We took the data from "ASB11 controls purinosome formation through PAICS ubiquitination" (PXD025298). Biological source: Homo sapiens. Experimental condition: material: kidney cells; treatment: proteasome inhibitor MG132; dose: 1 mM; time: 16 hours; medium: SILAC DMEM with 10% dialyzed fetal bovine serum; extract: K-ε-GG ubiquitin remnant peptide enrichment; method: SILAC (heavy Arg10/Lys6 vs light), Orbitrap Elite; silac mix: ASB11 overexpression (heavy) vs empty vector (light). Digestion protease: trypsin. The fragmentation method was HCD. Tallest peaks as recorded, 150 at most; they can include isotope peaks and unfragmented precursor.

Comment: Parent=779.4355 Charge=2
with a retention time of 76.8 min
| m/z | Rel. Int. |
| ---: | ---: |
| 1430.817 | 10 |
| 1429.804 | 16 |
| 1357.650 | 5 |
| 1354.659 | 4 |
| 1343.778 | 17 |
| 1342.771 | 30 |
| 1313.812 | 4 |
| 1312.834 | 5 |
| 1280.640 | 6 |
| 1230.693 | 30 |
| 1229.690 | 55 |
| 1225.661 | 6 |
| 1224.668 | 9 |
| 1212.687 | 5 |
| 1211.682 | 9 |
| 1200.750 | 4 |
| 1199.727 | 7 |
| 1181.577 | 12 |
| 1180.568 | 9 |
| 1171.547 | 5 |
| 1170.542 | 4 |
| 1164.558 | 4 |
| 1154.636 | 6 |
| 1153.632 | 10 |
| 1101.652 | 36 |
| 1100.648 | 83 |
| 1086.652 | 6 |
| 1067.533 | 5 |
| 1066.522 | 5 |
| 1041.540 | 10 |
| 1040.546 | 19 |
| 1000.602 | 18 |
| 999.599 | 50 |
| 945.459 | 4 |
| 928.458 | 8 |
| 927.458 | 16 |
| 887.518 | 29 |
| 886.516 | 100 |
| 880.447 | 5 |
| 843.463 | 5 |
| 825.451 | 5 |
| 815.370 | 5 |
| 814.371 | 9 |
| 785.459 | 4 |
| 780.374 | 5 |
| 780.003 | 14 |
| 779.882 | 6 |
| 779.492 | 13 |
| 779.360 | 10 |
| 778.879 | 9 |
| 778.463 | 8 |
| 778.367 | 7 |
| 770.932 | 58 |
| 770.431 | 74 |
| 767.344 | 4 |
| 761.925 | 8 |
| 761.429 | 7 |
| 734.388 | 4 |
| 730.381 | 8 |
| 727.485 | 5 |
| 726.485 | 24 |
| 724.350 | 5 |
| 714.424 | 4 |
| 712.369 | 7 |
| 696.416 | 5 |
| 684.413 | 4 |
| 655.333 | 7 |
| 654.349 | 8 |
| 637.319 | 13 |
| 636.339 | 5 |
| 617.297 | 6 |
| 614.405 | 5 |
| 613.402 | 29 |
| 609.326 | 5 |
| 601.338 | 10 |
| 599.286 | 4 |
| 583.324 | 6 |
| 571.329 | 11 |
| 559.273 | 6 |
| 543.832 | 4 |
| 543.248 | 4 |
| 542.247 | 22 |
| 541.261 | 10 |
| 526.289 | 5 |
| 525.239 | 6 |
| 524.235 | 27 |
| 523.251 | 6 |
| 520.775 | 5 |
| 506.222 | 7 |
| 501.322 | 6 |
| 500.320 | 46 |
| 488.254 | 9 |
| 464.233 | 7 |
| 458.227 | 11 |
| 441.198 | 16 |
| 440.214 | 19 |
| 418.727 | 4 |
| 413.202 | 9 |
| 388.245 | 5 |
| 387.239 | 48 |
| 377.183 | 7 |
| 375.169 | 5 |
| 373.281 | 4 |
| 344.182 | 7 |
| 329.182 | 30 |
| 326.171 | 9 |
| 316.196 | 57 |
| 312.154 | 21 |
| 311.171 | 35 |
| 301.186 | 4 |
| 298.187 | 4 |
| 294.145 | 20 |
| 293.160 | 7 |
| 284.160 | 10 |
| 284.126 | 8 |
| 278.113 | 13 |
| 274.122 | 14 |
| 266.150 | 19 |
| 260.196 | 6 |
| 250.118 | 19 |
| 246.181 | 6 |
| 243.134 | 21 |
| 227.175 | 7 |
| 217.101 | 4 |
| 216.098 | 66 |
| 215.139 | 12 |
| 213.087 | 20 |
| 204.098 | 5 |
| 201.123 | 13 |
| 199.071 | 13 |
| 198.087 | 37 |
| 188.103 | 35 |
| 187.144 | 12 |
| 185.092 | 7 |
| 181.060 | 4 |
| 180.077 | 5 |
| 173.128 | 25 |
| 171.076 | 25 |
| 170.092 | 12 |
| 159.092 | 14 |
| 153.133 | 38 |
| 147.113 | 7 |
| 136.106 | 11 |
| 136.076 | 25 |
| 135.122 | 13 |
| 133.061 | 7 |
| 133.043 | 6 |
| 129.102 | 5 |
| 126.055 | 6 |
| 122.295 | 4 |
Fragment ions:
  153.133 y1 +K[Label:13C(6)]
  316.196 y2 +Y
  500.320 y4 +LA
  613.402 y5 +L
  726.485 y6 +L
  886.516 y7 +C[Carbamidomethyl]
  999.599 y8 +I
  1100.648 y9 +T
  1229.690 y10 +E
  1342.771 y11 +L
  1429.804 y12 +S
  216.098 b2 +QS
  329.182 b3 +L
  458.227 b4 +E
  559.273 b5 +T
  135.122 y1-H2O
  136.106 y1-NH3
  298.187 y2-H2O
  1211.682 y10-H2O
  198.087 b2-H2O
  199.071 b2-NH3
  311.171 b3-H2O
  312.154 b3-NH3
  440.214 b4-H2O
  441.198 b4-NH3
  541.261 b5-H2O
  542.247 b5-NH3
  654.349 b6-H2O
  655.333 b6-NH3
  814.371 b7-H2O
  927.458 b8-H2O
  1040.546 b9-H2O
  1153.632 b10-H2O
  1224.668 b11-H2O
  188.103 a2
  301.186 a3
  770.431 precursor-H2O++
  173.128 internal SL-CO
  187.144 internal TI-CO
  201.123 internal SL
  215.139 internal TI
  227.175 internal LL
  243.134 internal LE
  274.122 internal IC[Carbamidomethyl]
  326.171 internal LET-H2O
  344.182 internal LET
  375.169 internal TIC[Carbamidomethyl]
  488.254 internal TIC[Carbamidomethyl]L
  133.043 C(cam) immonium
  136.076 Y immonium
  217.101 b2 13C
  501.322 y4 13C
  543.248 b5-NH3 13C
  614.405 y5 13C
  727.485 y6 13C
  770.932 precursor-H2O++ 13C
  815.370 b7-H2O 13C
  887.518 y7 13C
  928.458 b8-H2O 13C
  1000.602 y8 13C
  1041.540 b9-H2O 13C
  1101.652 y9 13C
  1154.636 b10-H2O 13C
  1212.687 y10-H2O 13C
  1225.661 b11-H2O 13C
  1230.693 y10 13C
  1343.778 y11 13C
  1430.817 y12 13C
Putative peptide: QSLETIC[Carbamidomethyl]LLLAYK[Label:13C(6)]
Certainty: 99%
Mods: carbamidomethylation on C7 and a heavy SILAC label on K13
Chemical formula: C64[13C]6H118N16O21S
Monoisotopic mass: 1556.8579 Da
Error: -1.0 ppm
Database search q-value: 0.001
Precursor neutral mass: 1556.856 Da